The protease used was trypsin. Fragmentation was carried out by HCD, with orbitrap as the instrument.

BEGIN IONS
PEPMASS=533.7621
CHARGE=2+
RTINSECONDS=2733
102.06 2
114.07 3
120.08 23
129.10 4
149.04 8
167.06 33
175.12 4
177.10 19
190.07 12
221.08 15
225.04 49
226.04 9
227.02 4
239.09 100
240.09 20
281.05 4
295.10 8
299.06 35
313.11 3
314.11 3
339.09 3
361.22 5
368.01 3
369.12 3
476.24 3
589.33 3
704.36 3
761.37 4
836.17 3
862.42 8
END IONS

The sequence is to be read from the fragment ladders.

The precursor has m/z 533.7621 and charge 2+, which gives a neutral mass of 1065.510 Da.

y series, C-terminal end first, starting from the mass of water plus a proton (19.018):
y1 175.12: +156.10 = R
y3 361.22: +186.10 = a gap (could be S + V, in either order)
y4 476.24: +115.02 = D
y5 589.33: +113.09 = L/I
y6 704.36: +115.03 = D
y7 761.37: +57.01 = G
y8 862.42: +101.05 = T
Spacing between the final y ion and MH+: 204.10 = a gap (could be F + G, in either order)

So far the sequence reads [gap 204.10]TGDLD[gap 186.10]R, with masses in place of the unread parts. I and L are not distinguished.

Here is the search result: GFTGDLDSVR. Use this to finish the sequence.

Gap 204.10 -> GF (204.090)
Gap 186.10 -> SV (186.100)
Whole peptide: calculated 1065.509 Da, measured 1065.510.

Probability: 99%
Explained peaks: 120.08 (immonium F), 175.12 (y1), 177.10 (a2), 361.22 (y3), 476.24 (y4), 589.33 (y5), 704.36 (y6), 761.37 (y7), 862.42 (y8)